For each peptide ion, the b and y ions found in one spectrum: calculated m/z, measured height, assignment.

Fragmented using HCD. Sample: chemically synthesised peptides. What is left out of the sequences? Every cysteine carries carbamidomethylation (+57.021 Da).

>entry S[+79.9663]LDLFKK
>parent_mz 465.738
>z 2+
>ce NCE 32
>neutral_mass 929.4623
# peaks
650.387; 999 = y(5)
147.113; 859 = y(1)
535.360; 519 = y(4)
422.276; 280 = y(3)
275.208; 210 = y(2)
763.471; 130 = y(6)
325.697; 90 = y(5) 2+
//

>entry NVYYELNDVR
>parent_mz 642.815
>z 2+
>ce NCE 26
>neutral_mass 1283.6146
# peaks
1071.510; 999 = y(8)
908.447; 549 = y(7)
214.119; 380 = b(2)
745.384; 280 = y(6)
377.182; 220 = b(3)
616.341; 150 = y(5)
536.259; 100 = y(8) 2+
503.257; 80 = y(4)
274.187; 50 = y(2)
175.119; 20 = y(1)
389.214; 20 = y(3)
454.727; 20 = y(7) 2+
540.245; 20 = b(4)
669.288; 20 = b(5)
585.793; 10 = y(9) 2+
//

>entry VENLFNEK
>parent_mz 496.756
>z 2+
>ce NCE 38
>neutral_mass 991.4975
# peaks
390.198; 999 = y(3)
537.267; 939 = y(4)
229.118; 729 = b(2)
764.394; 460 = y(6)
147.113; 440 = y(1)
276.155; 410 = y(2)
650.351; 300 = y(5)
343.161; 230 = b(3)
893.436; 230 = y(7)
456.245; 20 = b(4)
//

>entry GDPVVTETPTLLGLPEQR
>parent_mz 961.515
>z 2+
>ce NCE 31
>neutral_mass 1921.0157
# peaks
1123.647; 999 = y(10)
1454.785; 579 = y(13)
529.273; 430 = y(4)
1224.695; 390 = y(11)
699.378; 300 = y(6)
468.245; 290 = b(5)
270.108; 260 = b(3)
369.177; 260 = b(4)
1553.853; 250 = y(14)
1353.737; 200 = y(12)
812.462; 160 = y(7)
303.178; 120 = y(2)
799.383; 120 = b(8)
569.293; 100 = b(6)
175.119; 60 = y(1)
698.336; 60 = b(7)
925.547; 60 = y(8)
642.357; 50 = y(5)
1026.594; 40 = y(9)
432.220; 30 = y(3)
173.056; 20 = b(2)
1652.922; 20 = y(15)
//

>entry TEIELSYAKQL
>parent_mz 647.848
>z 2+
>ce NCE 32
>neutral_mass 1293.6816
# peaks
231.098; 999 = b(2)
709.388; 260 = y(6)
388.255; 230 = y(3)
822.472; 230 = y(7)
951.515; 220 = y(8)
344.182; 190 = b(3)
473.224; 190 = b(4)
1064.599; 190 = y(9)
459.293; 140 = y(4)
260.160; 100 = y(2)
622.356; 90 = y(5)
132.102; 50 = y(1)
582.301; 30 = b(10) 2+
586.308; 30 = b(5)
1163.594; 30 = b(10)
907.441; 20 = b(8)
//

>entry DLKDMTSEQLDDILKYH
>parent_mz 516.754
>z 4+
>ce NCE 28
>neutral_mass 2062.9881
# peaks
508.774; 999 = y(8) 2+
572.803; 797 = y(9) 2+
680.841; 771 = y(11) 2+
156.077; 594 = y(1)
603.281; 506 = b(5)
452.232; 443 = y(7) 2+
637.325; 430 = y(10) 2+
560.319; 392 = y(4)
447.235; 303 = y(3)
704.328; 278 = b(6)
319.140; 266 = y(2)
229.118; 240 = b(2)
472.240; 240 = b(4)
903.457; 240 = y(7)
612.633; 228 = y(15) 3+
394.719; 190 = y(6) 2+
454.230; 152 = y(11) 3+
791.360; 139 = b(7)
788.430; 126 = y(6)
673.403; 114 = y(5)
337.205; 101 = y(5) 2+
352.668; 101 = b(6) 2+
1016.541; 101 = y(8)
731.365; 76 = y(12) 2+
382.205; 51 = y(9) 3+
280.663; 38 = y(4) 2+
357.213; 38 = b(3)
460.705; 38 = b(8) 2+
920.403; 38 = b(8)
487.912; 25 = y(12) 3+
650.328; 25 = y(16) 3+
854.398; 13 = y(14) 2+
1048.462; 13 = b(9)
1144.600; 13 = y(9)
//

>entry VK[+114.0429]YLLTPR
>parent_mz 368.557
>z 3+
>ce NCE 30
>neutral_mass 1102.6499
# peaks
272.172; 999 = y(2)
486.303; 949 = y(4)
373.219; 889 = y(3)
175.119; 539 = y(1)
505.277; 310 = b(3)
599.388; 210 = y(5)
618.361; 210 = b(4)
342.214; 150 = b(2)
762.451; 150 = y(6)
731.445; 60 = b(5)
136.589; 50 = y(2) 2+
187.113; 30 = y(3) 2+
465.276; 30 = b(7) 2+
//

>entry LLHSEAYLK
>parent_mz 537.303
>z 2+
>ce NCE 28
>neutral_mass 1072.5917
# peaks
424.219; 999 = y(7) 2+
710.372; 320 = y(6)
847.431; 320 = y(7)
480.761; 190 = y(8) 2+
147.113; 130 = y(1)
364.234; 130 = b(3)
814.409; 120 = b(7)
651.346; 70 = b(6)
260.197; 50 = y(2)
623.340; 50 = y(5)
927.493; 50 = b(8)
227.175; 40 = b(2)
494.297; 40 = y(4)
960.515; 30 = y(8)
423.260; 20 = y(3)
451.266; 10 = b(4)
580.309; 10 = b(5)
//

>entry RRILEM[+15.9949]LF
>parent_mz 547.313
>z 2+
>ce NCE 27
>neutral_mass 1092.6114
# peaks
464.773; 999 = b(7) 2+
334.714; 799 = b(5) 2+
166.086; 729 = y(1)
408.231; 709 = b(6) 2+
279.170; 370 = y(2)
426.206; 230 = y(3)
668.420; 200 = b(5)
426.294; 90 = b(3)
313.210; 70 = b(2)
539.378; 50 = b(4)
//

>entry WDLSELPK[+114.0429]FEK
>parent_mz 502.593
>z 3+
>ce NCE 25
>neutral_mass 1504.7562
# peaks
381.711; 999 = y(5) 2+
762.414; 859 = y(5)
631.272; 210 = b(5)
423.224; 110 = y(3)
665.362; 110 = y(4)
302.114; 100 = b(2)
438.253; 100 = y(6) 2+
415.198; 70 = b(3)
602.832; 70 = y(9) 2+
147.113; 60 = y(1)
660.346; 60 = y(10) 2+
502.774; 50 = y(7) 2+
744.356; 50 = b(6)
546.290; 40 = y(8) 2+
875.499; 40 = y(6)
276.155; 30 = y(2)
502.230; 30 = b(4)
1091.573; 30 = y(8)
1004.541; 20 = y(7)
//

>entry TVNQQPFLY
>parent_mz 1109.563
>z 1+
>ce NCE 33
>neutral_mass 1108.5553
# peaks
539.286; 999 = y(4)
443.225; 699 = b(4)
571.283; 629 = b(5)
295.165; 430 = y(2)
315.166; 420 = b(3)
201.123; 390 = b(2)
442.234; 160 = y(3)
667.345; 90 = y(5)
928.489; 80 = b(8)
815.405; 70 = b(7)
182.081; 50 = y(1)
668.336; 40 = b(6)
//

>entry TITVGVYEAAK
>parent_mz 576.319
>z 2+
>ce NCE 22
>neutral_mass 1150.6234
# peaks
215.139; 999 = b(2)
937.499; 959 = y(9)
737.383; 539 = y(7)
316.187; 300 = b(3)
469.253; 200 = y(9) 2+
836.451; 190 = y(8)
581.293; 100 = y(5)
415.255; 60 = b(4)
680.361; 60 = y(6)
289.187; 30 = y(3)
418.230; 30 = y(4)
147.113; 20 = y(1)
218.150; 20 = y(2)
472.277; 20 = b(5)
525.795; 20 = y(10) 2+
571.345; 10 = b(6)
//

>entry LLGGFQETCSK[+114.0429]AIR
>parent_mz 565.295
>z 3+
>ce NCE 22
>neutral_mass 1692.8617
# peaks
734.354; 999 = y(12) 2+
227.175; 160 = b(2)
790.896; 140 = y(13) 2+
705.843; 50 = y(11) 2+
677.333; 40 = y(10) 2+
848.441; 30 = y(6)
949.488; 30 = y(7)
175.119; 20 = y(1)
359.240; 20 = y(3)
603.798; 20 = y(9) 2+
688.410; 20 = y(5)
1078.531; 20 = y(8)
284.197; 10 = b(3)
288.203; 10 = y(2)
475.248; 10 = y(7) 2+
//

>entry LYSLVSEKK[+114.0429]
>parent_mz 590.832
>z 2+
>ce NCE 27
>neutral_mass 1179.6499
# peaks
904.510; 999 = y(7)
605.325; 689 = y(4)
704.394; 619 = y(5)
277.155; 370 = b(2)
364.187; 250 = b(3)
817.478; 210 = y(6)
389.251; 100 = y(2)
518.293; 90 = y(3)
1067.573; 90 = y(8)
534.290; 80 = y(8) 2+
261.156; 70 = y(1)
477.271; 60 = b(4)
452.759; 40 = y(7) 2+
576.339; 40 = b(5)
352.701; 20 = y(5) 2+
//